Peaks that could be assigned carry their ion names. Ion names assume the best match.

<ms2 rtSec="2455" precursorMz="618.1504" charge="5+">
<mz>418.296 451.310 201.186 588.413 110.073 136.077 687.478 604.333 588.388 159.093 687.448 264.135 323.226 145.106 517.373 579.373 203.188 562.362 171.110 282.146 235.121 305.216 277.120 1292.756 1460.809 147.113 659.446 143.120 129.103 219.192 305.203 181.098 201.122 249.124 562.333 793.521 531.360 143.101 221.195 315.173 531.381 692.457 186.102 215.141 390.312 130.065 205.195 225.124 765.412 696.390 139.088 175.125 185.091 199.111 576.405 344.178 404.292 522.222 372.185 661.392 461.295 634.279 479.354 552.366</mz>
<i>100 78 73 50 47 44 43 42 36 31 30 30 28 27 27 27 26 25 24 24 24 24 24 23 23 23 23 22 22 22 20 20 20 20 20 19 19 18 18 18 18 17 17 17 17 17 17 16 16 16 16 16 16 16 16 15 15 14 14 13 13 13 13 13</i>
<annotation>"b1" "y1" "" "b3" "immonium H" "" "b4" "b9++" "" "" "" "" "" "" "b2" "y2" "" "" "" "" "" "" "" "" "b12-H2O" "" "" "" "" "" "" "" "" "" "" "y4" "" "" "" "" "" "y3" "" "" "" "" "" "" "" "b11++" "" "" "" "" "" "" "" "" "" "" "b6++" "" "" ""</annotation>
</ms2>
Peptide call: [iTRAQ8plex]-LVAVPHGNDIASLFELDPTTLQK[iTRAQ8plex] (0.99)
Mods: an iTRAQ 8-plex tag on the N-terminus and an iTRAQ 8-plex tag on K23
Mass error: -3.8 ppm
Backbone bonds with an ion: 11 of 22
Organism: Felis catus
Measured neutral mass: 3085.716 Da
Residues whose order the peaks leave open: P5-H6, G7-D9, I10-A11, S12-T19

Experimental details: The sample originates from Felis catus. Protease: trypsin. The instrument used was TripleTOF 5600.